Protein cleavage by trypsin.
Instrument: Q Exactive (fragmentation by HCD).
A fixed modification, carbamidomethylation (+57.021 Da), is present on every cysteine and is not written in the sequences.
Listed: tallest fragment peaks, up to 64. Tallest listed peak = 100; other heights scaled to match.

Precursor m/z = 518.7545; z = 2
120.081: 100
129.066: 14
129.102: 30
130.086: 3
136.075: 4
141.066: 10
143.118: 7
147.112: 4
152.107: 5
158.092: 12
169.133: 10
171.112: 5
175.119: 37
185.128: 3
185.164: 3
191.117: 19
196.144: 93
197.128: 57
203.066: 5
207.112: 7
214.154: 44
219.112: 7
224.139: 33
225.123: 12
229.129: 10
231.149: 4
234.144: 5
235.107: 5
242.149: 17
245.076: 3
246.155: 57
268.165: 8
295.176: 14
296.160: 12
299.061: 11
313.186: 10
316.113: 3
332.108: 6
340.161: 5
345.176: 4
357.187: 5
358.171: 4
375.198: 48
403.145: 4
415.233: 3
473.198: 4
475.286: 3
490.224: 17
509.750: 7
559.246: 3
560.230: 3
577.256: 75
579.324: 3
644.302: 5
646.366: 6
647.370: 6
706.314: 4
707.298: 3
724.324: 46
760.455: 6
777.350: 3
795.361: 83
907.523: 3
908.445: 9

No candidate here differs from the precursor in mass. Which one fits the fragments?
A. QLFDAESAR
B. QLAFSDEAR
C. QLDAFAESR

Candidate B: QLAFSDEAR.

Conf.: very strong
Fragment matches:
120.081  imm F
795.361  y7
577.256  y5
246.155  y2
375.198  y3
724.324  y6
214.154  a2
175.119  y1
224.139  b2-H2O
191.117  internal AF-CO
490.224  y4
242.149  b2
295.176  b3-H2O
296.160  b3-NH3
158.092  y1-NH3
225.123  b2-NH3
229.129  y2-NH3
313.186  b3
908.445  y8
509.750  precursor-H2O++
219.112  internal AF
207.112  internal FS-CO
332.108  internal SDE
203.066  internal SD
357.187  y3-H2O
235.107  internal FS
644.302  b6-H2O
403.145  internal SDEA
358.171  y3-NH3
473.198  y4-NH3
706.314  y6-H2O
777.350  y7-H2O
316.113  internal DEA
245.076  internal DE
559.246  y5-H2O
185.128  internal LA
560.230  y5-NH3
707.298  y6-NH3